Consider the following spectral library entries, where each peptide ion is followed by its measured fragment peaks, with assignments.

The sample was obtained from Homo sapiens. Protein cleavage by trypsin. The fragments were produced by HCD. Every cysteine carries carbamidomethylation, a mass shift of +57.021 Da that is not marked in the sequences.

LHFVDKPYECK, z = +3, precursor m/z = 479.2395
100.112	22	?
102.055	21	immonium E
110.072	38	immonium H
120.081	34	immonium F
129.102	100	y1-H2O
130.087	16	y1-NH3
133.043	34	immonium C(cam)
136.075	21	immonium Y
138.055	19	?
147.113	34	y1
166.061	30	?
173.128	29	?
175.119	22	?
185.165	6	?
190.053	76	?
197.129	33	?
201.087	11	?
201.123	21	?
202.053	6	?
215.138	21	?
219.078	12	?
219.149	25	?
223.154	19	a2
226.119	18	?
234.123	27	?
234.145	16	?
242.187	7	?
243.134	12	?
244.129	11	?
244.166	11	?
251.125	27	?
251.150	78	b2
276.166	70	?
307.143	17	y2
348.655	44	y5++
398.218	22	b3
400.738	10	?
412.702	6	y6++
425.724	11	?
441.544	52	y10+++
444.199	16	?
447.218	17	?
447.722	23	?
471.244	25	?
508.224	29	?
519.744	11	y8++
534.264	18	?
566.962	13	?
593.283	50	y9++
596.754	11	?
597.252	12	?
599.248	12	y4
604.276	19	?
630.353	12	?
650.289	11	?
655.299	24	?
661.812	21	y10++
696.300	40	y5
718.381	11	?
740.363	17	?
757.439	6	?
759.401	24	?
768.374	43	?
939.414	10	y7
How sure: 0.99